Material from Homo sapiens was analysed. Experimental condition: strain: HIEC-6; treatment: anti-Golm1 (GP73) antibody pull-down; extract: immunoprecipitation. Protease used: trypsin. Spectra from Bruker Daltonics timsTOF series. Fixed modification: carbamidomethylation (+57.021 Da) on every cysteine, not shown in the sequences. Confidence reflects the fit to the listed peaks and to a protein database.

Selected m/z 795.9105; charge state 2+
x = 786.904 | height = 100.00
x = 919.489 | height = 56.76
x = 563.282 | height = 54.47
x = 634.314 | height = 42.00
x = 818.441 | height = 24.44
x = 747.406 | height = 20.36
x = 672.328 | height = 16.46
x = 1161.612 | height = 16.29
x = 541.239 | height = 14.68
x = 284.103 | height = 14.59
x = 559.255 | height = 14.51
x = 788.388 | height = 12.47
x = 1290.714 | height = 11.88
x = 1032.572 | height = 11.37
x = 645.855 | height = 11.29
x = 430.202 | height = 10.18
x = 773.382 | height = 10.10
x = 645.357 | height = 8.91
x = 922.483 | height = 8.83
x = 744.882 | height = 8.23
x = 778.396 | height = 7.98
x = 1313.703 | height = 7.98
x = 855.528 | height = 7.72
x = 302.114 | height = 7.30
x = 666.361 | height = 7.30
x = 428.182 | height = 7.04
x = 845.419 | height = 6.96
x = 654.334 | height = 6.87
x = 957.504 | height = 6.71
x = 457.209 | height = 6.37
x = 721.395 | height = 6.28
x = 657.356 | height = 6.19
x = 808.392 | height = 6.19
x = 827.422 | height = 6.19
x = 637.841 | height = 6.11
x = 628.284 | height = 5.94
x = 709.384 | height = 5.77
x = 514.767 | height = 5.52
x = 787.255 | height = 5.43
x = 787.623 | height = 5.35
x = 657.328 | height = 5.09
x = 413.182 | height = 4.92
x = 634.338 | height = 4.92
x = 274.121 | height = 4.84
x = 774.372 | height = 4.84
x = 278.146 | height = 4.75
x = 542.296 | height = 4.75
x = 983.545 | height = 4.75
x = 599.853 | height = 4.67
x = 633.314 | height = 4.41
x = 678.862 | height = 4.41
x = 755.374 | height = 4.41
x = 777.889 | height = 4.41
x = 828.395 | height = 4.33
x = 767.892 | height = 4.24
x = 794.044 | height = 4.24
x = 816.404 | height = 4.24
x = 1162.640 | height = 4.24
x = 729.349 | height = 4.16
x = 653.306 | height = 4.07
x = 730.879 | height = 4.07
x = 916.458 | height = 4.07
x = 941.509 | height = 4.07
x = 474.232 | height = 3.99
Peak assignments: 563.282: y5 | 634.314: y6 +A | 747.406: y7 +L | 818.441: y8 +A | 919.489: y9 +T | 1032.572: y10 +I | 1161.612: y11 +E | 645.357: y12²⁺ +K | 709.384: y13²⁺ +Q | 302.114: b2 +(ac)-MQ | 559.255: b4 +KE | 672.328: b5 +I | 773.382: b6 +T | 957.504: b8 +AL | 514.767: b9²⁺ +A | 284.103: b2-H2O | 413.182: b3-NH3 | 541.239: b4-H2O | 654.334: b5-H2O | 755.374: b6-H2O | 274.121: a2 | 786.904: prec-H2O²⁺ | 645.855: y12²⁺ isotope
Sequence: (ac)-MQKEITALAPSTMK (0.85); or another sequence or form (0.15)
Molecular formula: C68H119N17O22S2 | Calculated monoisotopic mass: 1589.8157 Da | Precursor error: -5.8 ppm | Explained intensity: 66% | Backbone bonds with an ion: 9 of 13 | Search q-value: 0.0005 | Stretches of unproven order: P10-K14